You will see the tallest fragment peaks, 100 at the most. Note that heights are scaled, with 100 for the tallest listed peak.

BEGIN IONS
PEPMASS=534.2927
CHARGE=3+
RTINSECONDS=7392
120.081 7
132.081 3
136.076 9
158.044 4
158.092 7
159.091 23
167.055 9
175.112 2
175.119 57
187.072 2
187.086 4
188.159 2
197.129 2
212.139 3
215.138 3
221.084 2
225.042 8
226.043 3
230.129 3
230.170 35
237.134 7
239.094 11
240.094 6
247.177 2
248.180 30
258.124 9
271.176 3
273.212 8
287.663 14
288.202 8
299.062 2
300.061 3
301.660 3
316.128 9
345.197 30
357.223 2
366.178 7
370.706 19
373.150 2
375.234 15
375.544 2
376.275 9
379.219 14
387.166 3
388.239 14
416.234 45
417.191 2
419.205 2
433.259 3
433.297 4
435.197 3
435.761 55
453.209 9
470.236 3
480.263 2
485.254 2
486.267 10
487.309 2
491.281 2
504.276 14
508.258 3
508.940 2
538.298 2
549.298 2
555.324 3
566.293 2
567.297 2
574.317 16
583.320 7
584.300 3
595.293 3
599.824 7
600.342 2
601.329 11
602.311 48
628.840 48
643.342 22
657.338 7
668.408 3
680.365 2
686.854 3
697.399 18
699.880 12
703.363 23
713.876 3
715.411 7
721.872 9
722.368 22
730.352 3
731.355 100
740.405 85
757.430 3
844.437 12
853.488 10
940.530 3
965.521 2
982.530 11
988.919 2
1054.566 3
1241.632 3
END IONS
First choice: (+229.16)-DAWEIPRESLR
Reliability: 99%
Modifications: a TMT 6/10/11-plex tag on the N-terminus; Calculated mass: 1599.8572 Da; Intensity explained: 69%; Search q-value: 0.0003; Stretches of unproven order: P6-R7
Assigned peaks:
731.355 → b_4
740.405 → y_6-17
175.119 → y_1
435.761 → y_7^2
628.840 → y_10^2
602.311 → b_3
416.234 → b_2
230.170 → whole tag
345.197 → b_1
159.091 → W immonium
703.363 → a_4
370.706 → y_6-17^2
574.317 → a_3
375.234 → y_3
388.239 → a_2
504.276 → y_4
379.219 → y_6^2
844.437 → b_5
982.530 → y_8-17
853.488 → y_7-17
486.267 → y_4-18
316.128 → internal WE
258.124 → internal AW
288.202 → y_2
657.338 → b_9^2
583.320 → internal PRESL
158.092 → y_1-17
584.300 → b_3-18
757.430 → y_6
230.129 → internal AW-28
713.876 → b_10^2
387.166 → internal AWE
271.176 → y_2-17
470.236 → internal PRES
549.298 → b_7^2
357.223 → y_3-18
491.281 → y_8-18^2

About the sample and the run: The sample was taken from Homo sapiens. Sample details: material: lung tissue; clinical group: never-smoker lung adenocarcinoma without EGFR or ALK alteration; extract: tryptic peptides, high-pH reversed-phase fraction, global proteome; fraction: 6. Enzyme used for proteolysis: trypsin. The spectra come from Q Exactive, and fragmentation was by HCD.